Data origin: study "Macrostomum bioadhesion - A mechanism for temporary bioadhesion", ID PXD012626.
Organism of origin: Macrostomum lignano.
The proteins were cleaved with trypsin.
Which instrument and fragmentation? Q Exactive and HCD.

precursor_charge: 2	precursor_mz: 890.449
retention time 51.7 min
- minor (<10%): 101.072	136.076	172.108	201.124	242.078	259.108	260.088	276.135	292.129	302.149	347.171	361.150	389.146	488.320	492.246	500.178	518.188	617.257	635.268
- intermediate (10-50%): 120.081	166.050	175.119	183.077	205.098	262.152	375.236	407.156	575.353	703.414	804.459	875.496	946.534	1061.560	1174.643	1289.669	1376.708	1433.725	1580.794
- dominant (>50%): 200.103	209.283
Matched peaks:
175.12 → y1 +R
262.15 → y2 +S
375.24 → y3 +L
488.32 → y4 +L
575.35 → y5 +S
703.41 → y6 +Q
804.46 → y7 +T
875.50 → y8 +A
946.53 → y9 +A
1061.56 → y10 +D
1174.64 → y11 +L
1289.67 → y12 +D
1376.71 → y13 +S
1433.73 → y14 +G
1580.79 → y15 +F
200.10 → b2 +AQ
347.17 → b3 +F
183.08 → b2-NH3
172.11 → a2
201.12 → internal SL
205.10 → internal FG
242.08 → internal GSD-H2O
260.09 → internal GSD
276.14 → internal QF
292.13 → internal FGS
407.16 → internal FGSD
101.07 → Q immonium
120.08 → F immonium
Leading candidate: AQFGSDLDAATQSLLSR [secure]
Modifications: none | Calculated monoisotopic mass: 1778.8799 Da | Termini: one end was not made by the enzyme